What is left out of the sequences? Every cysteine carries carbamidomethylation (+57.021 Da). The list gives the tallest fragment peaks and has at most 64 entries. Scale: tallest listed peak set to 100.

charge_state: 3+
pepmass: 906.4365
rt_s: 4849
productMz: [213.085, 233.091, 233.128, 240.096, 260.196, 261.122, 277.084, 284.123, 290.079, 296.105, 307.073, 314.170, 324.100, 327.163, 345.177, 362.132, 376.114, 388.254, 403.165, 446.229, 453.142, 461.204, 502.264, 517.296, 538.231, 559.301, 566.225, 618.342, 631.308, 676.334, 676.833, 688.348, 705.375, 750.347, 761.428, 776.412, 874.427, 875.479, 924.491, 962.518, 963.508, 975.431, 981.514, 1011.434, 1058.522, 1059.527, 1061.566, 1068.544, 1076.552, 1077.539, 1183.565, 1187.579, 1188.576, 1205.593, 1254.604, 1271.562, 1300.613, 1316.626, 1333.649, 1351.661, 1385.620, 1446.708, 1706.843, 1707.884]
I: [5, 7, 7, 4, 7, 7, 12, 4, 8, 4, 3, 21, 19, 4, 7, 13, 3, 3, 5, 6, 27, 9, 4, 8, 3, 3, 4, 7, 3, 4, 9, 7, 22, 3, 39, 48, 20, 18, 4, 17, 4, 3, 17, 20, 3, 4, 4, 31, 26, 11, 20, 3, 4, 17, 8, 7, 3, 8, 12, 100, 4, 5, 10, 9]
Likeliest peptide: YCEITDKTPYLQENSVASTEQIK - almost certain
Mods: only the fixed ones
Chemical formula: C117H185N29O43S
Calculated mass: 2716.2902 Da
Taxon: Mytilus edulis
Fragment annotation:
ion	m/z
int(PY-CO)	233.128
y2	260.196
int(PY)	261.122
int(CE)	290.079
a2	296.105
b2	324.100
int(TDK-H2O)	327.163
int(TDK)	345.177
y3	388.254
int(CEI)	403.165
b3	453.142
int(PYLQ)	502.264
y4	517.296
a4	538.231
b4	566.225
y5	618.342
int(PYLQE)	631.308
y6-NH3	688.348
y6	705.375
y7	776.412
y8	875.479
y9	962.518
b8	1011.434
y10-NH3	1059.527
y10	1076.552
y11-H2O	1187.579
y11-NH3	1188.576
y11	1205.593
b10	1271.562
y12-NH3	1316.626
y12	1333.649
y15	1706.843
Probable second peptide in the scan: LAEM(ox)PADSGYPAYLAAR, charge 2, m/z 906.44; its peaks: b3 314.170, b4 461.204, y7 761.428, y8 924.491, y9 981.514, y10 1068.544, y11 1183.565, y12 1254.604, y13 1351.661

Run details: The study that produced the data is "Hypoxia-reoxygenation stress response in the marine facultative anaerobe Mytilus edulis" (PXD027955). The analysed material came from Mytilus edulis. Sample conditions: material: digestive gland mitochondria; extract: phosphoprotein enrichment; treatment: hypoxia-reoxygenation (10 min anoxia, 15 min reoxygenation). The peptides come from proteins digested with trypsin. Run on Q Exactive.